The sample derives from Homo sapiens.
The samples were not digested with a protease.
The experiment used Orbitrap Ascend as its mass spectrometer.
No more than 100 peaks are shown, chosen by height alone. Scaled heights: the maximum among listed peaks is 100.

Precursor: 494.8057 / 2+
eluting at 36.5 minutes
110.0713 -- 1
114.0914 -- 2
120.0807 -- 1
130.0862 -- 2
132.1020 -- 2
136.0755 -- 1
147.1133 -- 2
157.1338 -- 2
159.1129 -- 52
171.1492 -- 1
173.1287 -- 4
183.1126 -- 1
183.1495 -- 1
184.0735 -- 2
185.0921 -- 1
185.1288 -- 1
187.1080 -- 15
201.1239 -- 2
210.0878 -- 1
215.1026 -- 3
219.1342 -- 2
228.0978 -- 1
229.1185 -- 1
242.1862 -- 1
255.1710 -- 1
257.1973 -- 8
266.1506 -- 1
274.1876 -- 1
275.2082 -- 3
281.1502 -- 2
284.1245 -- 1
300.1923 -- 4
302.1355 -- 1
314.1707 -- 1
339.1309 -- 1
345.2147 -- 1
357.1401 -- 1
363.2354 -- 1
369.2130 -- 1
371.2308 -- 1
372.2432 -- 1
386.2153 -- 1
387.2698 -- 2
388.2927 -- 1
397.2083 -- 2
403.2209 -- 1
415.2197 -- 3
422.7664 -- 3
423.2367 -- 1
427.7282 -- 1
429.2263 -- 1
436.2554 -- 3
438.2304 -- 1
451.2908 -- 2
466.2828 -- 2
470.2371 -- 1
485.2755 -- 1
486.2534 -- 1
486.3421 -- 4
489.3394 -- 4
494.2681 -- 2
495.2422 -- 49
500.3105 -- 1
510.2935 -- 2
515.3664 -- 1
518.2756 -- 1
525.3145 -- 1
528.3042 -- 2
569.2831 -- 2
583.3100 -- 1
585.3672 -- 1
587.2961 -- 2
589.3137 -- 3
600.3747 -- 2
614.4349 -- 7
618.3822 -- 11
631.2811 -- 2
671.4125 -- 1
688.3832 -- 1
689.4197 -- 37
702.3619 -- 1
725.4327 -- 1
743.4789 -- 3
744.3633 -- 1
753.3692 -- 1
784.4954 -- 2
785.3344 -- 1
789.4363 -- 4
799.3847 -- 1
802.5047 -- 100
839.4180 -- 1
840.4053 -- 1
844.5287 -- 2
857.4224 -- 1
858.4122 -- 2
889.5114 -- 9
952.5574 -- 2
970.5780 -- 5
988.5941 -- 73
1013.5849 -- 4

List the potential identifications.
1) SVLAETIKK - very high, 99%

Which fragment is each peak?
y7 at 802.5047, a2 at 159.1129, y6 at 689.4197, b2 at 187.1080, y5 at 618.3822, y2-H2O at 257.1973, y4 at 489.3394, b3 at 300.1923, y2 at 275.2082, internal LAET at 415.2197, y1 at 147.1133, y7-H2O at 784.4954, y8²⁺ at 451.2908, y1-NH3 at 130.0862, internal LA-CO at 157.1338, y5-H2O at 600.3747, internal AET at 302.1355, internal LA at 185.1288, y3 at 388.2927, b6-H2O at 583.3100, internal LAE at 314.1707, internal AET-H2O at 284.1245, internal IK at 242.1862, y6-H2O at 671.4125, b4 at 371.2308, y6²⁺ at 345.2147

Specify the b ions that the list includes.
b2, b3 and b4.

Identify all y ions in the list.
y1, y2, y3, y4, y5, y6, y7 and y8.

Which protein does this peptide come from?
CLIP-associating protein 1 (CLASP1, Q7Z460), residues 485 to 493.

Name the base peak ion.
At m/z 802.5047 the ion is y7, which denotes the last 7 residues (LAETIKK), charge 1+.